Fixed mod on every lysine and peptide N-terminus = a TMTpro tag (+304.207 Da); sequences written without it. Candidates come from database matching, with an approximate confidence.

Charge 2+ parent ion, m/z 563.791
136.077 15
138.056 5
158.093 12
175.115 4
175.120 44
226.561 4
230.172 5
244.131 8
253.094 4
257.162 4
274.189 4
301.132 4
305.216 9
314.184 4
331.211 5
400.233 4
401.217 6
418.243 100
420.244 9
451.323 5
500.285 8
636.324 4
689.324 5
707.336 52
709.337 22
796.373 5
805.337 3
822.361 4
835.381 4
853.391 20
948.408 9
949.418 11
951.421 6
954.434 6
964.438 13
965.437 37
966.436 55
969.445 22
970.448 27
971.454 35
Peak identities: 158.093 -> y1-NH3, 175.120 -> y1, 244.131 -> internal SGV, 257.162 -> y2-NH3, 274.189 -> y2, 305.216 -> cleaved tag, 314.184 -> y3-NH3, 331.211 -> y3, 400.233 -> y4-H2O, 401.217 -> y4-NH3, 418.243 -> y4, 420.244 -> b1, 689.324 -> y7-H2O, 707.336 -> y7, 709.337 -> b4, 796.373 -> b5, 835.381 -> b6-H2O, 853.391 -> b6
Putative peptide: DSSDSGVR (99%)
Modified residues: only the fixed ones
Elemental formula: C38[13C]7H76N12[15N]2O19
Theoretical neutral mass: 1125.5587 Da
Explained intensity: 52%
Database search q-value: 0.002
Measured neutral mass: 1125.567 Da
Residues the ladder does not order: S2-D4

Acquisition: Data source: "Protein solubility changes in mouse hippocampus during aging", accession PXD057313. The origin of the sample is Mus musculus. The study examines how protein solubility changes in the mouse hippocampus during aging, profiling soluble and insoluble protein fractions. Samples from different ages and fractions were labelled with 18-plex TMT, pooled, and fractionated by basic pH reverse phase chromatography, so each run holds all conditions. Proteins were digested with trypsin. Measured on Orbitrap Exploris 480 (HCD).